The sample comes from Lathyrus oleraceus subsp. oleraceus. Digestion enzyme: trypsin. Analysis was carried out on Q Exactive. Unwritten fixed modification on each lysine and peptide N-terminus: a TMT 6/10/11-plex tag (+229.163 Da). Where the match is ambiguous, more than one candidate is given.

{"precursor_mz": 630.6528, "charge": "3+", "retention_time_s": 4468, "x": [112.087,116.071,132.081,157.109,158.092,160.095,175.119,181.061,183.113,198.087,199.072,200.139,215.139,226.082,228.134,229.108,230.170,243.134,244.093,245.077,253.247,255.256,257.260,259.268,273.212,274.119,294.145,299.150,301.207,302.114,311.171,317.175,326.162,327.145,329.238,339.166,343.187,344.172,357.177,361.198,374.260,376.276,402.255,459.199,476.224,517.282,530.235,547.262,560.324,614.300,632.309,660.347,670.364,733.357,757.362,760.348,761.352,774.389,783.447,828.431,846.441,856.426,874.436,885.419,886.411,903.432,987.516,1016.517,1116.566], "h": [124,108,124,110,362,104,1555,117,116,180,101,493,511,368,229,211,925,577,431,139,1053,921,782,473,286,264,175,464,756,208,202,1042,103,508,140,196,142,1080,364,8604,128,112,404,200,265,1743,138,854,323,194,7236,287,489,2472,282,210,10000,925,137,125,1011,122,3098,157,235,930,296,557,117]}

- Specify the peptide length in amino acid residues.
  Number of residues: 14.

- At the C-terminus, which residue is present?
  Arginine (R)

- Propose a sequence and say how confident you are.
  ATDDEILENIADWR, probability 99%

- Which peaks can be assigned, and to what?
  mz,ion
112.087,imm. R-NH3
157.109,y1-H2O
158.092,y1-NH3
175.119,y1
200.139,internal NI-CO
215.139,internal EI-CO
226.082,internal EN-H2O
228.134,internal NI
230.170,cleaved tag
243.134,internal EI
244.093,internal EN
245.077,internal DE
273.212,a1
274.119,internal DW-CO
301.207,b1
302.114,internal DW
339.166,internal LEN-H2O
343.187,y2-H2O
344.172,y2-NH3
357.177,internal LEN
361.198,y2
374.260,a2
402.255,b2
459.199,y3-NH3
476.224,y3
517.282,b3
530.235,y4-NH3
547.262,y4
614.300,b4-H2O
632.309,b4
660.347,y5
733.357,a5
757.362,y6-NH3
761.352,b5
774.389,y6
846.441,a6
856.426,b6-H2O
874.436,b6
885.419,y7-H2O
886.411,y7-NH3
903.432,y7
987.516,b7
1016.517,y8
1116.566,b8

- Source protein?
  protein-serine/threonine phosphatase (KIW84_072364, A0A9D4ZU94, Pisum sativum), residues 150 to 163.